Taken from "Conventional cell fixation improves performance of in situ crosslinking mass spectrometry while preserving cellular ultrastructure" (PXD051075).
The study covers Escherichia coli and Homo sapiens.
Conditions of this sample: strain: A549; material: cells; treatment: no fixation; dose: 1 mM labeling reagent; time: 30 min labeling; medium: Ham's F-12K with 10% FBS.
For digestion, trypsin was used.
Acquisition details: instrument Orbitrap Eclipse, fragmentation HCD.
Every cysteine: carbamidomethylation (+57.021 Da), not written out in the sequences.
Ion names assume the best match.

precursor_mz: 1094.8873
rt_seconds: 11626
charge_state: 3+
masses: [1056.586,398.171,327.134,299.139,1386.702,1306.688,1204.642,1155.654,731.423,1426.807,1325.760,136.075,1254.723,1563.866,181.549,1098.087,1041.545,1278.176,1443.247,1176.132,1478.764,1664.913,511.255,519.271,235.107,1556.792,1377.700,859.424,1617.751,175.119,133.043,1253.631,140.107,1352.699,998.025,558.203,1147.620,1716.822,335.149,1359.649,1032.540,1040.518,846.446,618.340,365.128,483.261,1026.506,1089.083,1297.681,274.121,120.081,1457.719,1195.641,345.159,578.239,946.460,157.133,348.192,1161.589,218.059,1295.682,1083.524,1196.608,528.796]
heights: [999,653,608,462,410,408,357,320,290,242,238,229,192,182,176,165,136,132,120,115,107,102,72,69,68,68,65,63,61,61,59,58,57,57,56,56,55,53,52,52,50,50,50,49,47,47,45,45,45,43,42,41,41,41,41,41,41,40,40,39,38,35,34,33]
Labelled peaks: 175.119 [y1 +R] | 335.149 [y2 +C] | 519.271 [y3 +K(prop)] | 618.340 [y4 +V] | 731.423 [y5 +L] | 846.446 [y6 +D] | 1056.586 [y8 +PL] | 528.796 [y8++] | 1155.654 [y9 +V] | 1254.723 [y10 +V] | 1325.760 [y11 +A] | 1426.807 [y12 +T] | 1563.866 [y13 +H] | 1664.913 [y14 +T] | 998.025 [y17++ +CGL] | 1041.545 [y18++ +S] | 1098.087 [y19++ +L] | 1147.620 [y20++ +V] | 1176.132 [y21++ +G] | 1204.642 [y22++ +G] | 1278.176 [y23++ +F] | 1306.688 [y24++ +G] | 1386.702 [y25++ +C] | 1443.247 [y26++ +L] | 1478.764 [y27++ +A] | 327.134 [b2 +YY] | 398.171 [b3 +A] | 511.255 [b4 +L] | 1032.540 [y18-H2O++] | 1089.083 [y19-H2O++] | 1195.641 [y22-H2O++] | 1297.681 [y24-H2O++] | 1377.700 [y25-H2O++] | 299.139 [a2] | 483.261 [a4] | 218.059 [int CG] | 235.107 [int YA] | 274.121 [int LC] | 345.159 [int K(prop)C] | 348.192 [int YAL] | 365.128 [int CGF] | 120.081 [immonium F] | 133.043 [immonium C(cam)] | 136.075 [immonium Y]
Best candidate: YYALCGFGGVLSCGLTHTAVVPLDLVK(prop)CR (high)
Modifications: propionylation on K27
Calculated mass: 3281.6399 Da
Share of listed intensity explained: 87%
Cleavages seen: 24 of 28
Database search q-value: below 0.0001
Observed mass: 3281.640 Da
Stretches of unproven order: C13-L15, P22-L23